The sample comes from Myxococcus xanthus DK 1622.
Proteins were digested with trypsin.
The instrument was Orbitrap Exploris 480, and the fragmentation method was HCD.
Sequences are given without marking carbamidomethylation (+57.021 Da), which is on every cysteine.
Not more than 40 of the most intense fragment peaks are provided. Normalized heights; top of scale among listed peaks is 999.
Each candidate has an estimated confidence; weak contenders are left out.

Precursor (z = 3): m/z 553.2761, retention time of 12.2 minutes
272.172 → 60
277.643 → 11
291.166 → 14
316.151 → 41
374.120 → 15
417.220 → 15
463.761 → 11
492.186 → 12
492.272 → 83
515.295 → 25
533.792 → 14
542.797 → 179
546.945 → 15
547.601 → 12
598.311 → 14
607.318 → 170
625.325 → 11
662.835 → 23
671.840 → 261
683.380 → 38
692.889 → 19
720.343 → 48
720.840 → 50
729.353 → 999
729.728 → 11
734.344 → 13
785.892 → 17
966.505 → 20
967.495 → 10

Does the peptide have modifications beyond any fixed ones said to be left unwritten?
None to report.

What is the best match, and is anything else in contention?
SLDEETGSRPAPVSGR - near certain, 99%

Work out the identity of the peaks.
316.15 is b3 | 374.12 is int(DEE) | 463.76 is y9^2 | 492.27 is y10^2 | 515.30 is y5 | 533.79 is y11-H2O^2 | 542.80 is y11^2 | 547.60 is prec-NH3^3 | 598.31 is y12-H2O^2 | 607.32 is y12^2 | 662.84 is y13-H2O^2 | 671.84 is y13^2 | 683.38 is y7 | 720.34 is y14-H2O^2 | 720.84 is y14-NH3^2 | 729.35 is y14^2 | 785.89 is y15^2 | 966.51 is y10-NH3

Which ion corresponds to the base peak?
Peak m/z 729.353 -> y14^2: the last 14 residues (DEETGSRPAPVSGR), charge 2+.

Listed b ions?
b3.

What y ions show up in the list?
y5, y7, y9, y10, y11, y12, y13, y14 and y15.

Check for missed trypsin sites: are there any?
Missed cleavages: none.